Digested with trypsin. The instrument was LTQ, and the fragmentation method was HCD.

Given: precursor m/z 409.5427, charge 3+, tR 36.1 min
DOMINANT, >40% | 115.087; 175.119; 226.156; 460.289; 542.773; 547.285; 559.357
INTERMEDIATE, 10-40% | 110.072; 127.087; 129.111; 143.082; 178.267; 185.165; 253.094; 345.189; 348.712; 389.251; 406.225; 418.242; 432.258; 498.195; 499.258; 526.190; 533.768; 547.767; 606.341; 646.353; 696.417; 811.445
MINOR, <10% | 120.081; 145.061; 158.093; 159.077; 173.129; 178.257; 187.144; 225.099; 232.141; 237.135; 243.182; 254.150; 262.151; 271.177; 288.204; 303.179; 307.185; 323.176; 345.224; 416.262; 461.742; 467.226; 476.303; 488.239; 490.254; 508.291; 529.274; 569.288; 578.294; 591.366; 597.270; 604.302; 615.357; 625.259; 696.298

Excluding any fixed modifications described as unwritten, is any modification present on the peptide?
The answer is no.

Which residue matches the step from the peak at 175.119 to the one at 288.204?
Delta = 113.085; match: leucine or isoleucine (L/I) (residue mass 113.084).

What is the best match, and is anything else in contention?
AASGEDHVATLR
Posterior probability: 0.99

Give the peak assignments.
175.119 → y1
288.204 → y2
389.251 → y3
460.289 → y4
559.357 → y5
696.417 → y6
348.712 → y6^2
811.445 → y7
406.225 → y7^2
499.258 → y9^2
542.773 → y10^2
578.294 → y11^2
143.082 → b2
158.093 → y1-17
271.177 → y2-17
461.742 → y8-18^2
490.254 → y9-18^2
533.768 → y10-18^2
569.288 → y11-18^2
115.087 → a2
145.061 → internal-SG
159.077 → internal-AS
225.099 → internal-DH-28
237.135 → internal-HV
253.094 → internal-DH
110.072 → immonium H

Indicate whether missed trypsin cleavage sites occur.
No missed cleavages.

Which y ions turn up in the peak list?
y1, y2, y3, y4, y5, y6, y7, y9, y10 and y11.

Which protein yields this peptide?
Chromosome partition protein Smc (smc, Q2KBH5), residues 798 to 809.

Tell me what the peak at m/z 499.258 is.
m/z 499.258 is assigned as y9^2, that is, the last 9 residues (GEDHVATLR), charge 2+.